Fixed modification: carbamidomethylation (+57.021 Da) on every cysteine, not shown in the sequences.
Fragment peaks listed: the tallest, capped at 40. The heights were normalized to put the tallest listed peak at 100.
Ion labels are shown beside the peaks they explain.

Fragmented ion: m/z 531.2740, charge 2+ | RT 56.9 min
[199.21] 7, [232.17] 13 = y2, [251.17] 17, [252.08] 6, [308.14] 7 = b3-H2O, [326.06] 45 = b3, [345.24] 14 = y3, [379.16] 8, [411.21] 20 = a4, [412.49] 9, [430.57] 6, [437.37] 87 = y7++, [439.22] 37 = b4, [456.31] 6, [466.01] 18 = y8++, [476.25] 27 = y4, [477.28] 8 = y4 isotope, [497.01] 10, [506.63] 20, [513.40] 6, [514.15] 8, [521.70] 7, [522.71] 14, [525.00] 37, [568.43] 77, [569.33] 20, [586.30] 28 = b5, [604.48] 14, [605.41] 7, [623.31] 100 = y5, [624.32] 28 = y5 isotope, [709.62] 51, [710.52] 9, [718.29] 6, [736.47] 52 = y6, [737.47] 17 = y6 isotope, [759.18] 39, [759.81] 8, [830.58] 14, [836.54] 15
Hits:
1. MGHIFMLGR 99%
Modified residues: none | Chemical formula: C47H76N14O10S2 | Monoisotopic mass: 1060.5310 Da | From protein: Proline--tRNA ligase (proS, U1F940) | Organism: Cutibacterium granulosum | Cleavage: one end was not made by the enzyme | Order not shown by the fragments: G8-R9

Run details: The sample was sourced from Cutibacterium granulosum DSM 20700. The protein sample was treated with trypsin for digestion. Fragment spectra were generated by CID and measured on Orbitrap Fusion Lumos. Expect fragment mass errors of up to 0.5 m/z.